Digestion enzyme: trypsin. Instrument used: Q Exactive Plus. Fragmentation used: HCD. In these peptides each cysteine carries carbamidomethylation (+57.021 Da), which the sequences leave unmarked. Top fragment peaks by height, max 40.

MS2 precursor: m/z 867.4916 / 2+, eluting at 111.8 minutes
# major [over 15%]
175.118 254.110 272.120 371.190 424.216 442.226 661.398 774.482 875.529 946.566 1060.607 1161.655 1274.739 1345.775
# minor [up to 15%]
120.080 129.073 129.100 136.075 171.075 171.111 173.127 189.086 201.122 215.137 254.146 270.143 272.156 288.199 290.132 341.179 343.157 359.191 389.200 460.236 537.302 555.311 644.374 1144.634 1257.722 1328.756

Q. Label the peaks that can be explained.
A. 175.118 = y1, 288.199 = y2, 661.398 = y5, 774.482 = y6, 875.529 = y7, 946.566 = y8, 1060.607 = y9, 1161.655 = y10, 1274.739 = y11, 1345.775 = y12, 189.086 = b2, 290.132 = b3, 389.200 = b4, 460.236 = b5, 644.374 = y5-NH3, 1144.634 = y10-NH3, 1257.722 = y11-NH3, 1328.756 = y12-NH3, 171.075 = b2-H2O, 272.120 = b3-H2O, 371.190 = b4-H2O, 442.226 = b5-H2O, 555.311 = b6-H2O, 171.111 = internal VA, 173.127 = internal TV-CO, 201.122 = internal TV, 215.137 = internal LT, 254.146 = internal TVA-H2O, 272.156 = internal TVA, 359.191 = internal STVA, 136.075 = imm. Y

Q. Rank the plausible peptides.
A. TSTVALTNATLPYLLR
ID confidence: 0.99

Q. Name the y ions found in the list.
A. y1, y2, y5, y6, y7, y8, y9, y10, y11 and y12.